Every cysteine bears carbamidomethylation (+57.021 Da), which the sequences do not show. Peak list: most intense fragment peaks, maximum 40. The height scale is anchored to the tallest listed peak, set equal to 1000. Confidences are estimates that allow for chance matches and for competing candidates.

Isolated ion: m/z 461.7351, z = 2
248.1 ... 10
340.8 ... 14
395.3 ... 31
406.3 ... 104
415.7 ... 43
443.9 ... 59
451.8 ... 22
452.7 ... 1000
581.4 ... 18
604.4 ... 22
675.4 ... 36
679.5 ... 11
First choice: GW(kyn)AQLTDK [low, 40%]
Neutral mass: 921.456 Da
Peak annotations: 248.1 = b2, 452.7 = p-H2O^2+, 604.4 = y5, 675.4 = y6

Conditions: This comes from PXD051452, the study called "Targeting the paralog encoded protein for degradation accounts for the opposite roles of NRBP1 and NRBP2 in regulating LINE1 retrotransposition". The sample was obtained from Homo sapiens. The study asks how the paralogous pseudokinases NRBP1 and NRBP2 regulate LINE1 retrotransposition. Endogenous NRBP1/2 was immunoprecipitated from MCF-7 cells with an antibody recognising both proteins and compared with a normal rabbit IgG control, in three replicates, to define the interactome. The sample: strain: MCF-7; material: cells; extract: immunoprecipitate, in-gel trypsin digest. The sample was digested using trypsin. Low-resolution MS/MS; allow 0.5 m/z on fragment masses.